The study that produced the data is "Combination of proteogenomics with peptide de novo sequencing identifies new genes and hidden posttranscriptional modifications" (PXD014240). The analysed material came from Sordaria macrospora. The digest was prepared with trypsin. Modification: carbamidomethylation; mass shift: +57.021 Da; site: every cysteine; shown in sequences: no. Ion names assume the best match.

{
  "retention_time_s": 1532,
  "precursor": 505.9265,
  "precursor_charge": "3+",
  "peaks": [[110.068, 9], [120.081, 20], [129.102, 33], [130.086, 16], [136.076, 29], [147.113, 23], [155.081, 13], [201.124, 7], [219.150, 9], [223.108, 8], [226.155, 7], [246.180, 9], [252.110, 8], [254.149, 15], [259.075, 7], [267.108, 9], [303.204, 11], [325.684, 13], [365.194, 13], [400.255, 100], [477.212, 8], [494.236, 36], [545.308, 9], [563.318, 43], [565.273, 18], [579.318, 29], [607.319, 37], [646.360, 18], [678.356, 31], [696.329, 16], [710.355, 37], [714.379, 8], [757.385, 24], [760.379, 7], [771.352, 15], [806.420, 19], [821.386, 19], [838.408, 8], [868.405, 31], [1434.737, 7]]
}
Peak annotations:
y4+ 400.255
y5+ 563.318
b5+ 607.319
y6+ 710.355
b4+ 494.236
y1-H2O+ 129.102
b6+ 678.356
Imm-Y 136.076
y1+ 147.113
y7-NH3+ 821.386
b7+ 806.420
y6-CH4SO+ 646.360
y1-NH3+ 130.086
internal PGV 254.149
b3+ 365.194
internal PG 155.081
y3+ 303.204
y2+ 246.180
internal HE 267.108
b4-NH3+ 477.212
internal NH 252.110
y7+ 838.408
Proposed peptides:
- LNHELAQM[Oxidation]YPGVK, secure
Modifications: oxidation on M8
Elemental formula: C67H106N18O20S
Theoretical neutral mass: 1514.7551 Da
Precursor mass error: +1.7 ppm
Explained intensity: 69%
Bond coverage: 10 of 12
Protein match: Actin-related protein 4 (SMACR_05805, A0A8S8ZLA6)
Location: 401-413
Precursor neutral mass: 1514.758 Da
Order not fixed by the main ion series: L1-H3